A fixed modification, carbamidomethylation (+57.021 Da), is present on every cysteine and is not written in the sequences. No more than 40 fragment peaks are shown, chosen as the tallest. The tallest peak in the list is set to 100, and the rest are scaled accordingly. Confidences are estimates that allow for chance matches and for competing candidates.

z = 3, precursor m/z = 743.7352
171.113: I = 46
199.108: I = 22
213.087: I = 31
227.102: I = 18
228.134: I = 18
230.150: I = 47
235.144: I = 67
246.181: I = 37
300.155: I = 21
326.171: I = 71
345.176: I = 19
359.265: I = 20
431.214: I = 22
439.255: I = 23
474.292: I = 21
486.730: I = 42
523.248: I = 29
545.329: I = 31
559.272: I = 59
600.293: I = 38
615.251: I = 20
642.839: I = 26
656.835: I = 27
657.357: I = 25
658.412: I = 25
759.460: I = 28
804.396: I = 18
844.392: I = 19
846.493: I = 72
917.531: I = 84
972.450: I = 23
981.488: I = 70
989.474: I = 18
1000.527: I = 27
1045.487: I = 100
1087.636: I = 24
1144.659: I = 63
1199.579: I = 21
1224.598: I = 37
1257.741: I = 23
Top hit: TKDSFGHAQLGGLASTLAN[+0.9840]IVK
Est. probability: 99%
Mods: deamidation on N19
Calculated mass: 2228.1801 Da
Mass error: +1.6 ppm
Share of listed intensity explained: 54%
Cleavages seen: 15 of 21
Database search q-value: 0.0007
Species: Acetivibrio thermocellus
Measured neutral mass: 2228.184 Da
Residues the ladder does not order: T1-K2, S4-A8, V21-K22
Assignments: 171.113 (internal LG), 228.134 (internal LGG), 230.150 (b2), 246.181 (y2), 300.155 (internal LAN[+0.9840]), 345.176 (b3), 359.265 (y3), 474.292 (y4), 486.730 (b9(2+)), 545.329 (y5), 600.293 (b12(2+)), 656.835 (b13(2+)), 658.412 (y6), 759.460 (y7), 844.392 (b8), 846.493 (y8), 917.531 (y9), 972.450 (b9), 1000.527 (y20(2+)), 1087.636 (y11), 1144.659 (y12), 1199.579 (b12), 1257.741 (y13)

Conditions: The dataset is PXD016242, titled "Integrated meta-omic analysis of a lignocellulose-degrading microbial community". Conditions of this sample: organism: SEM1b microbial consortium (Ruminiclostridium thermocellum, Coprothermobacter proteolyticus, Methanothermobacter thermautotrophicus and others); material: cells from culture; medium: spruce cellulose medium; time: 23 h. Digestion of the proteins employed trypsin. Spectra were acquired by HCD fragmentation; the instrument was Q Exactive.